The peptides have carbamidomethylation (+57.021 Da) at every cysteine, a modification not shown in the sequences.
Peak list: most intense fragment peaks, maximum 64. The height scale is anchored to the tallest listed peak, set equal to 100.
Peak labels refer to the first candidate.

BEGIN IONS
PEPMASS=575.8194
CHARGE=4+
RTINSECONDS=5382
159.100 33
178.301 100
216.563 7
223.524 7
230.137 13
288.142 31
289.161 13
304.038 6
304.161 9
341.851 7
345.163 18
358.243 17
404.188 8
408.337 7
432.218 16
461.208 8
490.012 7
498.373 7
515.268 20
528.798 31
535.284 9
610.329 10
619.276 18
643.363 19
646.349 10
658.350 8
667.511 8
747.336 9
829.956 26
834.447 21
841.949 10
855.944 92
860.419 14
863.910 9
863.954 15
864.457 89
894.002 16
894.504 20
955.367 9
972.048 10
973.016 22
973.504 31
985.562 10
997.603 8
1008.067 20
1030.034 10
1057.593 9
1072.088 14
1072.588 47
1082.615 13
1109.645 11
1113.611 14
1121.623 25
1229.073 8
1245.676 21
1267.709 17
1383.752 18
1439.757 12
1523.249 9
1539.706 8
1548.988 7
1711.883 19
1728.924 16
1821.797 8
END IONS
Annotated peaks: 304.161 -> y2, 432.218 -> y4, 159.100 -> z1, 288.142 -> z2, 515.268 -> z5, 643.363 -> z6, 528.798 -> z10++, 610.329 -> z11++, 358.243 -> c3, 1082.615 -> c11, 1245.676 -> c12, 829.956 -> c16++, 894.002 -> c17++, 972.048 -> c19++, 1072.088 -> c21++, 1057.593 -> z10+H, 894.504 -> c17++ 13C
Candidate peptides:
#1 IINEPTAAAIAYGLDKKVGAER (0.90)
Elemental formula: C102H170N28O32
Calculated monoisotopic mass: 2299.2536 Da
Precursor mass error: -2.2 ppm
Intensity explained: 27%
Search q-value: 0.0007
Residues the ladder does not order: I1-N3, E4-A11, G13-K16, V18-G19

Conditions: Sample: Homo sapiens. HPF1KO U2OS cells, 2 mM H2O2 10 min; whole cell or nuclear soluble lysate; acidic Arg-C Ultra digestion (pH 5, 3 h); anti-mono-ADPr peptide IP; Orbitrap Fusion Lumos with FAIMS, adenine-ion-triggered HCD or ETD fragmentation. Recorded for this sample: strain: U2OS; material: cells; genotype: HPF1 knockout; treatment: hydrogen peroxide; dose: 2 mM; time: 10 min; extract: whole cell lysate, mono-ADP-ribose peptide enrichment. Digestion was done with trypsin. Setup: Orbitrap Fusion Lumos, ETD.